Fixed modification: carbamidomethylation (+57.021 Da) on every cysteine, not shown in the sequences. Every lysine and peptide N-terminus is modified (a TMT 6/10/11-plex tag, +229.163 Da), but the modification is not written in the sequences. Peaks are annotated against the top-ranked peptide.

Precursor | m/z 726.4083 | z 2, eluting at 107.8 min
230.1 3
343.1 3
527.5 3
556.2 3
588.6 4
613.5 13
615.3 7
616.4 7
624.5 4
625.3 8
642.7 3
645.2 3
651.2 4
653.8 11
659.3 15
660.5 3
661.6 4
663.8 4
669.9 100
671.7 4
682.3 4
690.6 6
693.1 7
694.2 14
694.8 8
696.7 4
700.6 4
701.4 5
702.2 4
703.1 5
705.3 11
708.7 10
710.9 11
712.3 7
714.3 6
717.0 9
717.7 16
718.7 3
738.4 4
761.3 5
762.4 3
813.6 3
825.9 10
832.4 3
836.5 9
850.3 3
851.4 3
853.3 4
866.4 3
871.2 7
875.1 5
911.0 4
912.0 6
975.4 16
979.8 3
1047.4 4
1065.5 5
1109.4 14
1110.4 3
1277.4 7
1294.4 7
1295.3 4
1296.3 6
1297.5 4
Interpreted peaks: 1109.4 [y_11+], 836.5 [y_8+], 1065.5 [b_9+], 1047.4 [b_9-H2O+], 343.1 [b_1+], 832.4 [b_6-H2O+], 1110.4 [y_11+ isotope], 850.3 [b_6+]
Top candidate: IGSEFSAGSIVR (0.90)
Chemical formula: C61[13C]4H107N16[15N]O20
Precursor mass error: +2.6 ppm
Observed mass: 1450.802 Da
Residues whose order the peaks leave open: G2-E4, F5-S6, A7-S9, I10-R12

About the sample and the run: Organisms in this study: Homo sapiens and Mus musculus. Recorded for this sample: material: hippocampus; tmt channels: Ubqln2 knockout and wild type littermates mixed; method: TMT10-plex SPS-MS3, Orbitrap Fusion; fraction: 8. The proteins had been digested by trypsin. Ion dissociation was performed by CID. MS2 resolution: low (0.5 m/z tolerance).